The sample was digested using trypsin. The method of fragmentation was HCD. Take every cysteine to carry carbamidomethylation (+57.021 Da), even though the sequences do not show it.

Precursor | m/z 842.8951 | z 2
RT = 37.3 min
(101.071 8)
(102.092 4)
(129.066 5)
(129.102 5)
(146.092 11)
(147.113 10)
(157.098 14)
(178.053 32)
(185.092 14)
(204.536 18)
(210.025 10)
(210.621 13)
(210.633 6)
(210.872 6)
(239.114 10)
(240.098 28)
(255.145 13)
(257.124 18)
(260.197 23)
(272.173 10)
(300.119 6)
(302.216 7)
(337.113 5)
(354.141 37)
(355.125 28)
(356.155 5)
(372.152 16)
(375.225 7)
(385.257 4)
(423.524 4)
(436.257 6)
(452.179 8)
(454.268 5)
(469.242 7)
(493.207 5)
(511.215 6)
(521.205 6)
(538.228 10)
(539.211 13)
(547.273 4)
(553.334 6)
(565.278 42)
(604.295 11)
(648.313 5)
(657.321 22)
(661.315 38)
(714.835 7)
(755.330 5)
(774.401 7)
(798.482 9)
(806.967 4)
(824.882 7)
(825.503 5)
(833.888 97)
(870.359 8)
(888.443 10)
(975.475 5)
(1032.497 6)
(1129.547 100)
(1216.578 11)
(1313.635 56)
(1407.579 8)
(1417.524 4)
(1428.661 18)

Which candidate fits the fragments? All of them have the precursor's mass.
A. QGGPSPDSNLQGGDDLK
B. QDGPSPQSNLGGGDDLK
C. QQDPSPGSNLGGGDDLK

Option C. Matched b and y ions: 5 for A, 9 for B and 19 for C.

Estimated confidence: 99%
Fragment annotation: 101.07 is a1, 129.10 is y1-H2O, 147.11 is y1, 157.10 is int. PS-CO, 185.09 is int. PS, 239.11 is b2-H2O, 240.10 is b2-NH3, 257.12 is b2, 260.20 is y2, 300.12 is int. DPS, 354.14 is b3-H2O, 355.13 is b3-NH3, 356.16 is int. PGSN, 372.15 is b3, 375.23 is y3, 452.18 is b4-NH3, 469.24 is int. PGSNL, 538.23 is b5-H2O, 539.21 is b5-NH3, 547.27 is y5, 565.28 is y12++, 604.30 is y6, 648.31 is y14-H2O++, 657.32 is y14++, 661.32 is y7, 714.84 is y15++, 774.40 is y8, 833.89 is p-H2O++, 888.44 is y9, 975.48 is y10, 1032.50 is y11, 1129.55 is y12, 1216.58 is y13, 1313.64 is y14, 1407.58 is b15-H2O, 1428.66 is y15